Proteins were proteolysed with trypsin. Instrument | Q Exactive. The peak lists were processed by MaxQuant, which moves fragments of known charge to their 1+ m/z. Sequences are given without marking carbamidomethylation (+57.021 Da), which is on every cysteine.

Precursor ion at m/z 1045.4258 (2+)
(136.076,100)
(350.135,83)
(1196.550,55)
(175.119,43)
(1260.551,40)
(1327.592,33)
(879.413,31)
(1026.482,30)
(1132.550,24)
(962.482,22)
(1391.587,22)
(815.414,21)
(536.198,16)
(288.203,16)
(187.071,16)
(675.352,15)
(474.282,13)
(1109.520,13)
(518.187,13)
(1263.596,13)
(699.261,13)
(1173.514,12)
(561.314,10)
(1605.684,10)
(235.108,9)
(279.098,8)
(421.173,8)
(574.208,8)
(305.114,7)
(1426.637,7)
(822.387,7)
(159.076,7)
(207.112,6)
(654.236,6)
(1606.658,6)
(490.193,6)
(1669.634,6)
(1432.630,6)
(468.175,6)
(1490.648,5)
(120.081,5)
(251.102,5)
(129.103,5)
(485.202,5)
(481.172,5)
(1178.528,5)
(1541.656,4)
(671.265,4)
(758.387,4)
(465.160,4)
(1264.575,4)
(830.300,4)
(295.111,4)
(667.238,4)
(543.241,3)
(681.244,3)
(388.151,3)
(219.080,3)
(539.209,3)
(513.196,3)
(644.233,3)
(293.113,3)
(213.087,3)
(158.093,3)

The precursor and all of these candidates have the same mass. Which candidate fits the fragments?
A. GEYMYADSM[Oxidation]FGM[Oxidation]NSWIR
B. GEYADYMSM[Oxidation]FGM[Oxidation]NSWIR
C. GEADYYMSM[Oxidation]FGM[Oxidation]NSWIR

Answer: B

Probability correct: 99%
Peak identities:
  120.081 imm F
  136.076 imm Y
  158.093 y1-NH3
  159.076 a2
  175.119 y1
  187.071 b2
  207.112 int(YA-CO)
  219.080 int(MS)
  235.108 int(YA)
  251.102 int(DY-CO)
  279.098 int(DY)
  288.203 y2
  293.113 int(EY)
  295.111 int(YM)
  350.135 b3
  421.173 b4
  474.282 y3
  481.172 int(ADYM)
  513.196 int(YADY)
  518.187 b5-H2O
  536.198 b5
  561.314 y4
  671.265 a6
  675.352 y5
  681.244 b6-H2O
  699.261 b6
  815.414 y7-CH4SO
  822.387 y6
  830.300 b7
  879.413 y7
  962.482 y8-CH4SO
  1026.482 y8
  1109.520 y9-CH4SO
  1173.514 y9
  1196.550 y10-CH4SO
  1260.551 y10
  1327.592 y11-CH4SO
  1391.587 y11
  1490.648 y12-CH4SO
  1605.684 y13-CH4SO